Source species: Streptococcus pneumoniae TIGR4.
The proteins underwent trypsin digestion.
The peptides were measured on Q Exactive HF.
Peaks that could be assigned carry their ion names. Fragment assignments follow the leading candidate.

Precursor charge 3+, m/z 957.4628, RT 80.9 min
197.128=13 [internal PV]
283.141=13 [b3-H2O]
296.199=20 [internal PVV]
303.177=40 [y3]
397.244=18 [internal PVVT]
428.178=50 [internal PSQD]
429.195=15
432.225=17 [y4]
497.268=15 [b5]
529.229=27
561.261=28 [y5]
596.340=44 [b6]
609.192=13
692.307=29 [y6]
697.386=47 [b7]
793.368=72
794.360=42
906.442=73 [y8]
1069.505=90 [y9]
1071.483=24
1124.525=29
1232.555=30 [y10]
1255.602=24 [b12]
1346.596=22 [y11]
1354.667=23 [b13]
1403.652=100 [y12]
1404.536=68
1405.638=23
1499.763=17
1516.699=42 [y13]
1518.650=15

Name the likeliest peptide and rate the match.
{"DGKPVVTPSQDMVLGNYYLTMEEAGR": 0.99}

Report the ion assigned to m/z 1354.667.
The ion b13 gives the peak at m/z 1354.667; it corresponds to the first 13 residues (DGKPVVTPSQDMV), charge 1+.

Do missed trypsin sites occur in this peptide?
Zero.